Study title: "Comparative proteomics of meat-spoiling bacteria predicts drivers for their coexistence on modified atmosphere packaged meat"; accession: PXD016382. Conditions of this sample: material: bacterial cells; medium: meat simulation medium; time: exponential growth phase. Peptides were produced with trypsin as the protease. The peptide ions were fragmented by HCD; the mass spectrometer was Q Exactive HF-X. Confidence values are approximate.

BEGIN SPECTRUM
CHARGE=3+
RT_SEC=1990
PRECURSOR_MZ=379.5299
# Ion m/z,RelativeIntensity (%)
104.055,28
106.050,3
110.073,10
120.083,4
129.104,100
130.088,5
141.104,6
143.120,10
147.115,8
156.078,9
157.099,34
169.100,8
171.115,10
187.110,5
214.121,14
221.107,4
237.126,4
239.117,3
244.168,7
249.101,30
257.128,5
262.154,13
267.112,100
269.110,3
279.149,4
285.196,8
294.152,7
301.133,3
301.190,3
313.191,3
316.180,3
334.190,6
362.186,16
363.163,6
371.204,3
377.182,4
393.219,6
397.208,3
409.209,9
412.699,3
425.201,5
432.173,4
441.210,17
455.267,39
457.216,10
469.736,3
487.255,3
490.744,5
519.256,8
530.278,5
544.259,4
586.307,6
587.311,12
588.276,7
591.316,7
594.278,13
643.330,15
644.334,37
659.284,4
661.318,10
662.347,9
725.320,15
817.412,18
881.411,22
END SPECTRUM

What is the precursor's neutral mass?
By the relation M = (m/z − 1.00728) × 3, M is 1135.568 Da.

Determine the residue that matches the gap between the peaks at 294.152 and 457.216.
gap=163.064; residue=tyrosine (Y); residue mass=163.063

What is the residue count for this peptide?
Residue count: 10.

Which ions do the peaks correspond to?
  104.055 imm(M)
  110.073 imm(H)
  129.104 a2
  130.088 y1-17
  147.115 y1
  157.099 b2
  214.121 int(GVG)
  285.196 a4
  294.152 y2
  313.191 b4
  363.163 y5(2+)
  393.219 y3-64
  409.209 y7-64(2+)
  412.699 y6(2+)
  425.201 int(GVMH)
  432.173 int(MHY)
  441.210 y7(2+)
  457.216 y3
  487.255 y9-64(2+)
  490.744 y8(2+)
  519.256 y9(2+)
  530.278 y4-64
  594.278 y4
  661.318 y5-64
  662.347 b7-18
  725.320 y5
  817.412 y7-64
  881.411 y7

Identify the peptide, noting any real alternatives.
- VGVGVMHYM[+15.9949]K, 0.99

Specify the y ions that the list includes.
y1, y2, y3, y4, y5, y6, y7, y8 and y9.

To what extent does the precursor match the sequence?
theoretical_mz=379.5246; error=+14.1 ppm.

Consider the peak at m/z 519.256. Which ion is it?
The peak at m/z 519.256 is the ion y9(2+), which here means the last 9 residues (GVGVMHYMK), charge 2+.

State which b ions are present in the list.
b2 and b4.